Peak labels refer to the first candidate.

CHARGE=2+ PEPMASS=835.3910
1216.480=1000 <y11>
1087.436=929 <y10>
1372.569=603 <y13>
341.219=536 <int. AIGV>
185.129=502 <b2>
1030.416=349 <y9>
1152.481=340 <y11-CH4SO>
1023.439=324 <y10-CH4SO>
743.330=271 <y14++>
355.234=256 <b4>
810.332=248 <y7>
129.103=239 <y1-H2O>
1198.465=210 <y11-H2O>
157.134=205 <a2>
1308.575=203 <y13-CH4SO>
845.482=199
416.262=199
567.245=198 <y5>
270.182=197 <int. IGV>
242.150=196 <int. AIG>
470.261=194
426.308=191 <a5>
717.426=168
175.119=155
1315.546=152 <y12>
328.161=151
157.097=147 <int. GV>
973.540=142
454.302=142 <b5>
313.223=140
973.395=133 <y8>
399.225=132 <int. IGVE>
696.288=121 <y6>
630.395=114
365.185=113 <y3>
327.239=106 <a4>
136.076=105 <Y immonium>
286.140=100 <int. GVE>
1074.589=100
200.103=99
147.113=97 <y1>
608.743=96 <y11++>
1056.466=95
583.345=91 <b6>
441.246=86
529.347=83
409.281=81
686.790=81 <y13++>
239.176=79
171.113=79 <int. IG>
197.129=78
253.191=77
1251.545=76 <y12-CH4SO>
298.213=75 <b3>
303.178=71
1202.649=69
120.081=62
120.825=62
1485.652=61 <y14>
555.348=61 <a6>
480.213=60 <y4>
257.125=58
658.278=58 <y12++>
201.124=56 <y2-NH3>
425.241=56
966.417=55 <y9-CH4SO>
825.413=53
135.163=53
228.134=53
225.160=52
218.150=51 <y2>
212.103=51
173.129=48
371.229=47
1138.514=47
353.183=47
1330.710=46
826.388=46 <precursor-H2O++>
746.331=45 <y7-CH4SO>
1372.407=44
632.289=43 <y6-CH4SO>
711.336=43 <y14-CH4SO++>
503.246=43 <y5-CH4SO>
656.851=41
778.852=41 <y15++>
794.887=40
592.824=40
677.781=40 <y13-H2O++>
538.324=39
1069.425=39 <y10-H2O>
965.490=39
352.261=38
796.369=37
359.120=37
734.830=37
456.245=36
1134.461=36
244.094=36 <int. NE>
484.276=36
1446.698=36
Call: LAIGVEGGYNESDM[Oxidation]AK
Certainty: near certain
Modified residues: oxidation on M14
Formula: C70H112N18O27S
Precursor error: +0.6 ppm
Bonds covered: 15 of 15
Source protein: Ubiquitin carboxyl-terminal hydrolase (Usp5, Q9VZU7)
Protein positions: 102-117
Precursor neutral mass: 1668.767 Da

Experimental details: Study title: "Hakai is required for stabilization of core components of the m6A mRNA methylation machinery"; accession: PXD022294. The sample was taken from Drosophila melanogaster. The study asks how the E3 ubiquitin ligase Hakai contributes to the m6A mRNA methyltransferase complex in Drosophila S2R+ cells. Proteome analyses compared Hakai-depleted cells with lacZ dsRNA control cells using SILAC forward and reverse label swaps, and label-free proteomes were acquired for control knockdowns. Experimental condition: strain: S2R+; material: cells; genotype: control knockdown (lacZ dsRNA). The protein sample was treated with trypsin for digestion. Spectra from Q Exactive Plus, fragmentation method HCD.